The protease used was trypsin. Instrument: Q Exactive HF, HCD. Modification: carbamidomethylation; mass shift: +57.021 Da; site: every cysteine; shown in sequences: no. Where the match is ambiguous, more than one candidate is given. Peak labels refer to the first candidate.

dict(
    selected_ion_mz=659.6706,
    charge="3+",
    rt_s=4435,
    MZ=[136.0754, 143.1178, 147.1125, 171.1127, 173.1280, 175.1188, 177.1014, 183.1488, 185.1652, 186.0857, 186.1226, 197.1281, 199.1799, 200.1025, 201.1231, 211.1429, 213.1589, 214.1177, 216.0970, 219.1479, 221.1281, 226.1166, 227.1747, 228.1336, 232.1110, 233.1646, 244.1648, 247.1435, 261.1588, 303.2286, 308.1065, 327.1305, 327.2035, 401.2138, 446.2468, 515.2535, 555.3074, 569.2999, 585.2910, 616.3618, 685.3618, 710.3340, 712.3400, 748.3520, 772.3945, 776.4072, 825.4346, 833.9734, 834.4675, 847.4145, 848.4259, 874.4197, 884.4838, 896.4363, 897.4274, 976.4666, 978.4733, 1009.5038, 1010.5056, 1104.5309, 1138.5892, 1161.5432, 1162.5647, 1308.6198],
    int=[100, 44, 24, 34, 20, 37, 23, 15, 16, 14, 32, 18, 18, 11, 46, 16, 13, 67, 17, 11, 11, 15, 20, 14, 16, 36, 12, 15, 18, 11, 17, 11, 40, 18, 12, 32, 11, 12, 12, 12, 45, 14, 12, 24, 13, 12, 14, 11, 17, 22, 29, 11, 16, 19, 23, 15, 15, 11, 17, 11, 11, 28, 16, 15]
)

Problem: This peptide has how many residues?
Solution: Length: 17 residues.

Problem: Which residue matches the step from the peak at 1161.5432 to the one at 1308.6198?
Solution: The step is 147.0766; phenylalanine (F) has residue mass 147.0684 and matches it.

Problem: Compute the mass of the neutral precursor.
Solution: The neutral mass is 1975.990 Da, from (m/z − 1.00728) × 3.

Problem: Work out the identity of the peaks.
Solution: y(1) +R at 175.1188, y(4) +CHL at 585.2910, y(5) +Y at 748.3520, y(6) +V at 847.4145, y(7) +E at 976.4666, y(8) +Q at 1104.5309, y(9) +G at 1161.5432, y(10) +F at 1308.6198, b(2) +AV at 171.1127, a(2) at 143.1178, Y immonium at 136.0754

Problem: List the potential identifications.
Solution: AVIGQSLFGQEVYCHLR (prob. 99%)

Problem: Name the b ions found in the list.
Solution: b2.

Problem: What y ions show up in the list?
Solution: y1, y4, y5, y6, y7, y8, y9 and y10.

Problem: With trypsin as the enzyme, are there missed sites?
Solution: No missed cleavages.

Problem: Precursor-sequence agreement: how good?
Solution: Theoretical m/z = 659.6719, thus error = -1.9 ppm.